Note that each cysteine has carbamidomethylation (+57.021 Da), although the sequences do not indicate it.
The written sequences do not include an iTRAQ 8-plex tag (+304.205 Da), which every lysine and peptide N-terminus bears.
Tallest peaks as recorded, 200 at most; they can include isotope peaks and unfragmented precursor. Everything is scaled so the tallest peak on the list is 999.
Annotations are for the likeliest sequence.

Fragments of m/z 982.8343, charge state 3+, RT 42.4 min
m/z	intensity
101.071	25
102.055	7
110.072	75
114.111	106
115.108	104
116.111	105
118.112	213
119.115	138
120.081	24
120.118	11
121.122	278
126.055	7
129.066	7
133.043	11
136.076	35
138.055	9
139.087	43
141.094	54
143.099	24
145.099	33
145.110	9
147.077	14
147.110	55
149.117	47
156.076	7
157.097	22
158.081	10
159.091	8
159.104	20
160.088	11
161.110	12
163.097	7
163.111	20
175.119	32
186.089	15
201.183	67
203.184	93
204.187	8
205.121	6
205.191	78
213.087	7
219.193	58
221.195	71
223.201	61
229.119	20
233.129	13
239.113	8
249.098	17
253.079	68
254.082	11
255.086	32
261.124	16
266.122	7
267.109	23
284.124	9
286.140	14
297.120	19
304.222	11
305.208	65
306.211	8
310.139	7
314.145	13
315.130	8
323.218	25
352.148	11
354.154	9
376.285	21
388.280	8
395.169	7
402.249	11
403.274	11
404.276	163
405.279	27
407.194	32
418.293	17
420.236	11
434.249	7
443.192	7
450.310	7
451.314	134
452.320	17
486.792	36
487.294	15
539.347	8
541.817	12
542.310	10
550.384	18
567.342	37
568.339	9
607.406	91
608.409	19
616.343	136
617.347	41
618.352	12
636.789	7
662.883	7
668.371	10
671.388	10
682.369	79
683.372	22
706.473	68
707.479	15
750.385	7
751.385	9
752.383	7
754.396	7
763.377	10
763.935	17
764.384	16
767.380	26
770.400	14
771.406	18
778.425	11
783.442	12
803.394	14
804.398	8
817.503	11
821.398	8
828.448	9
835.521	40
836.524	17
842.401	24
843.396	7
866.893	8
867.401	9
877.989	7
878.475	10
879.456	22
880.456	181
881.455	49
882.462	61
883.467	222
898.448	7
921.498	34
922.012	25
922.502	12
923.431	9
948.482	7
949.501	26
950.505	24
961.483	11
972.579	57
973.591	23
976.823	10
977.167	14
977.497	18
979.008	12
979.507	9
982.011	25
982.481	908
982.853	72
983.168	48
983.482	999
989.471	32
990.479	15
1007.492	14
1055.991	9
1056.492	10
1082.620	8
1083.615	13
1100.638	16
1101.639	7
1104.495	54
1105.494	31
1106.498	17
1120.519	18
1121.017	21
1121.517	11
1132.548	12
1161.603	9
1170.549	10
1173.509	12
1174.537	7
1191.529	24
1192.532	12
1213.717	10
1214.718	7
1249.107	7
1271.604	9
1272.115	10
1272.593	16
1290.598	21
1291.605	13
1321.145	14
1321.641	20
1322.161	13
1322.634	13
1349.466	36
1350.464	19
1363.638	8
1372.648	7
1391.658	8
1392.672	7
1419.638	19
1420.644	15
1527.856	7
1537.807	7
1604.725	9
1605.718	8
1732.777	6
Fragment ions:
m/z 451.314: y1 +K
m/z 550.384: y2 +V
m/z 607.406: y3 +G
m/z 706.473: y4 +V
m/z 835.521: y5 +E
m/z 972.579: y6 +H
m/z 486.792: y6^2+
m/z 1100.638: y7 +Q
m/z 1213.717: y8 +L
m/z 671.388: y9^2+ +Q
m/z 763.935: y11^2+ +GQ
m/z 828.448: y12^2+ +E
m/z 877.989: y13^2+ +V
m/z 921.498: y14^2+ +S
m/z 979.008: y15^2+ +N[+0.9840]
m/z 1132.548: y17^2+ +CF
m/z 1271.604: y19^2+ +YD
m/z 404.276: b1 +V
m/z 567.342: b2 +Y
m/z 682.369: b3 +D
m/z 842.401: b4 +C
m/z 989.471: b5 +F
m/z 1104.495: b6 +N[+0.9840]
m/z 1191.529: b7 +S
m/z 1290.598: b8 +V
m/z 1419.638: b9 +E
m/z 1604.725: b11 +GQ
m/z 1732.777: b12 +Q
m/z 1055.991: b15^2+ +LQH
m/z 1120.519: b16^2+ +E
m/z 817.503: y5-H2O
m/z 1082.620: y7-H2O
m/z 1083.615: y7-NH3
m/z 541.817: y7-H2O^2+
m/z 542.310: y7-NH3^2+
m/z 662.883: y9-NH3^2+
m/z 1173.509: b7-H2O
m/z 1272.593: b8-H2O
m/z 376.285: a1
m/z 539.347: a2
m/z 976.823: parent-NH3^3+
m/z 286.140: int. VEG
m/z 297.120: int. EGQ-H2O
m/z 314.145: int. GQQ
m/z 315.130: int. EGQ
m/z 395.169: int. QHE
m/z 101.071: Q immonium
m/z 102.055: E immonium
m/z 110.072: H immonium
m/z 133.043: C(cam) immonium
m/z 136.076: Y immonium
m/z 114.111: reporter
m/z 115.108: reporter
m/z 116.111: reporter
m/z 118.112: reporter
m/z 119.115: reporter
m/z 120.118: reporter
m/z 121.122: reporter
m/z 405.279: b1 13C
m/z 452.320: y1 13C
m/z 487.294: y6^2+ 13C
m/z 608.409: y3 13C
m/z 683.372: b3 13C
m/z 707.479: y4 13C
m/z 836.524: y5 13C
m/z 979.507: y15^2+ 13C
m/z 990.479: b5 13C
m/z 1056.492: b15^2+ 13C
m/z 1101.639: y7 13C
m/z 1105.494: b6 13C
m/z 1106.498: b6 13C2
m/z 1121.017: b16^2+ 13C
m/z 1121.517: b16^2+ 13C2
m/z 1192.532: b7 13C
m/z 1214.718: y8 13C
m/z 1272.115: y19^2+ 13C
m/z 1291.605: b8 13C
m/z 1420.644: b9 13C
m/z 1605.718: b11 13C
Leading candidate: VYDCFN[+0.9840]SVEGQQLQHEVGVK as its M+1 isotope [strong]
Modifications: deamidation on N6
Molecular formula: C115[13C]14H201N33[15N]2O41S
Calculated mass: 2944.4850 Da
Intensity explained: 36%
Backbone bonds with an ion: 18 of 19
Protein match: Gamma-interferon-inducible lysosomal thiol reductase (C7M84_018780, A0A423SGN1)
Location: 137-156
Organism: Penaeus vannamei
Measured neutral mass: 2945.481 Da (M+1 peak)

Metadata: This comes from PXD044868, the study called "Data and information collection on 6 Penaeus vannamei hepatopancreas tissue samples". Origin (species): Penaeus vannamei. Recorded for this sample: material: hepatopancreas; treatment: white spot syndrome virus infection; time: 12 h post infection. The enzyme used for digestion was trypsin. MS used: Q Exactive HF.